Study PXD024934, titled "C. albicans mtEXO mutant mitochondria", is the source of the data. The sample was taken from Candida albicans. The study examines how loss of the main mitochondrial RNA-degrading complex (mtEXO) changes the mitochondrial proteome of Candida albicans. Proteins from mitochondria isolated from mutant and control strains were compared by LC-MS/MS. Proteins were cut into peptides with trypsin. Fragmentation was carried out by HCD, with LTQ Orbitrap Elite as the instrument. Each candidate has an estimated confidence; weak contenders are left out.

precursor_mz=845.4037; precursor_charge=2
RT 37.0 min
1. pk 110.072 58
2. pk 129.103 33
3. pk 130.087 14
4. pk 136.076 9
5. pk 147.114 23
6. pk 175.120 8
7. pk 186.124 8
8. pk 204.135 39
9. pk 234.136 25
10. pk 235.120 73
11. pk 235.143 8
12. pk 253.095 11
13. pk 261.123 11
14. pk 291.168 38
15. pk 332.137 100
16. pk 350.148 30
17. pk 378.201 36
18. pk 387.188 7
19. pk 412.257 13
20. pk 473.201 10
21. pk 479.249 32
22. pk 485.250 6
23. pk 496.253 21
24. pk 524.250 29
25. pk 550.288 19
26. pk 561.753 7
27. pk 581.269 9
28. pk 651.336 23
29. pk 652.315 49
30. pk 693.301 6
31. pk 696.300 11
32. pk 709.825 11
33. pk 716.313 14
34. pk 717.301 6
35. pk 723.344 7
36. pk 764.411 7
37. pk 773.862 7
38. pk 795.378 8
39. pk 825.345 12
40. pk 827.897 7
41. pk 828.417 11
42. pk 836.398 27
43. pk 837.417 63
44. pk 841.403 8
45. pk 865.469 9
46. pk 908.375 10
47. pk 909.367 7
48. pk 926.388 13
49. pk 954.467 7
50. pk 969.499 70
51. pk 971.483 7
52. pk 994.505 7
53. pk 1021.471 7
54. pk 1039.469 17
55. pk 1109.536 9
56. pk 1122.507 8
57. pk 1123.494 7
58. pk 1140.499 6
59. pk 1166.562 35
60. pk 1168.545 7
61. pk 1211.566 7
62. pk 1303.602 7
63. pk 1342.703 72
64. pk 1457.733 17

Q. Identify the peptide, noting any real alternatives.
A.
#1 TGLDHGDETITATSSGK (99%)

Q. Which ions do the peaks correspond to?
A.
* 147.114 = y_1
* 204.135 = y_2
* 291.168 = y_3
* 378.201 = y_4
* 479.249 = y_5
* 550.288 = y_6
* 651.336 = y_7
* 764.411 = y_8
* 865.469 = y_9
* 994.505 = y_10
* 1109.536 = y_11
* 1166.562 = y_12
* 1303.602 = y_13
* 652.315 = y_13²⁺
* 709.825 = y_14²⁺
* 387.188 = b_4
* 524.250 = b_5
* 581.269 = b_6
* 696.300 = b_7
* 825.345 = b_8
* 926.388 = b_9
* 1039.469 = b_10
* 1211.566 = b_12
* 129.103 = y_1-H2O
* 130.087 = y_1-NH3
* 186.124 = y_2-H2O
* 908.375 = b_9-H2O
* 1021.471 = b_10-H2O
* 1122.507 = b_11-H2O
* 561.753 = b_11-H2O²⁺
* 496.253 = a_5
* 836.398 = precursor-H2O²⁺
* 253.095 = internal-DH
* 110.072 = Imm-H

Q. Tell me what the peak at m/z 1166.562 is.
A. The peak at m/z 1166.562 comes from y_12, that is, the last 12 residues (GDETITATSSGK), charge 1+.

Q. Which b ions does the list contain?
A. b4, b5, b6, b7, b8, b9, b10 and b12.